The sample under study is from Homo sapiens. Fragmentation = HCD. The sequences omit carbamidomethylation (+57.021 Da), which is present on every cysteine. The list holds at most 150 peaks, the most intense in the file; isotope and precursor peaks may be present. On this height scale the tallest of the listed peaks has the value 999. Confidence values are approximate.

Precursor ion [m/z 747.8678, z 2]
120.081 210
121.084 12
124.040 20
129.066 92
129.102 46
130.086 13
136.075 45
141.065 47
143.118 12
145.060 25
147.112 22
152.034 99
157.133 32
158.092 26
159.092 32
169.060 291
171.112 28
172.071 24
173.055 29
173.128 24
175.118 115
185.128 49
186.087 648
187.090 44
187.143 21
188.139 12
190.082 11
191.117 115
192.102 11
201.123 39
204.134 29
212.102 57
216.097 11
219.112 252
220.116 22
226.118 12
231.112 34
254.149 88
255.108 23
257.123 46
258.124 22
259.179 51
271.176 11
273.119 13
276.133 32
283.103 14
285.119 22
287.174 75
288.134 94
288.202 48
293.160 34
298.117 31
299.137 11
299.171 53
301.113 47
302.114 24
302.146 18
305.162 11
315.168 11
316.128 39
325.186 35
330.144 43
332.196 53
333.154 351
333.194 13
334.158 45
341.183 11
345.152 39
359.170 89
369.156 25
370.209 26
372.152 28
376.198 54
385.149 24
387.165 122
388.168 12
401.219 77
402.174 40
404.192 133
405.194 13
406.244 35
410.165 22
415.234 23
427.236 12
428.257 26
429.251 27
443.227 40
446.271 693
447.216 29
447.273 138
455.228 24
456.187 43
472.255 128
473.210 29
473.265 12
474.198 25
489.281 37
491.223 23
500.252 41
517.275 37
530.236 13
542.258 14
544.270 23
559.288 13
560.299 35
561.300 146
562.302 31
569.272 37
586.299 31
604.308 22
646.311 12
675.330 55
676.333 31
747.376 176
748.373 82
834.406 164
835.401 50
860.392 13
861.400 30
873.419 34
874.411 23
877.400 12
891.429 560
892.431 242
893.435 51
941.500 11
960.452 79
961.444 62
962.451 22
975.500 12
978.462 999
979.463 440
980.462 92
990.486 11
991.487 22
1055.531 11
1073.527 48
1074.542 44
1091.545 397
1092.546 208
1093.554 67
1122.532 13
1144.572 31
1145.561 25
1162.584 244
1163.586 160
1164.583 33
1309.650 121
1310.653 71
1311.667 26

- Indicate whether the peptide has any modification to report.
  No.

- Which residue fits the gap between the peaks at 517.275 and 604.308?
  The residue matching the gap of 87.033 is serine (S), residue mass 87.032.

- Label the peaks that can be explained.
  120.081 → imm. F
121.084 → imm. F 13C
145.060 → internal-SG
157.133 → internal-AL-CO
158.092 → a2
159.092 → imm. W
169.060 → b2-NH3
173.055 → internal-DG
173.128 → internal-LS-CO
175.118 → y1
185.128 → internal-AL
186.087 → b2
187.090 → b2 13C
191.117 → internal-FA-CO
201.123 → internal-LS
219.112 → internal-FA
220.116 → internal-FA 13C
271.176 → y2-NH3
276.133 → internal-QF
288.202 → y2
302.114 → internal-WD
305.162 → a3
316.128 → b3-NH3
332.196 → internal-FAL
333.154 → b3
334.158 → b3 13C
376.198 → a4
387.165 → b4-NH3
388.168 → b4-NH3 13C
404.192 → b4
405.194 → b4 13C
428.257 → y4-H2O
446.271 → y4
447.273 → y4 13C
489.281 → a5
500.252 → b5-NH3
517.275 → b5
544.270 → y5-NH3
561.300 → y5
562.302 → y5 13C
586.299 → b6-H2O
604.308 → b6
834.406 → y7
873.419 → y8-H2O
874.411 → y8-NH3
891.429 → y8
892.431 → y8 13C
893.435 → y8 13C2
960.452 → y9-H2O
978.462 → y9
979.463 → y9 13C
980.462 → y9 13C2
1073.527 → y10-H2O
1091.545 → y10
1092.546 → y10 13C
1093.554 → y10 13C2
1144.572 → y11-H2O
1145.561 → y11-NH3
1162.584 → y11
1163.586 → y11 13C
1164.583 → y11 13C2
1309.650 → y12
1310.653 → y12 13C
1311.667 → y12 13C2

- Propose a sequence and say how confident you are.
  * GQFALSGSWDGTLR - 0.99

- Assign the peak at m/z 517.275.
  That's b5 at m/z 517.275, in other words the first 5 residues (GQFAL), charge 1+.

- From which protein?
  Small ribosomal subunit protein RACK1 (RACK1, P63244), residues 75 to 88.

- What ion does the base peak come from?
  Identity of m/z 978.462: y9 - the last 9 residues (SGSWDGTLR), charge 1+.

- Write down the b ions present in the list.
  b2, b3, b4, b5 and b6.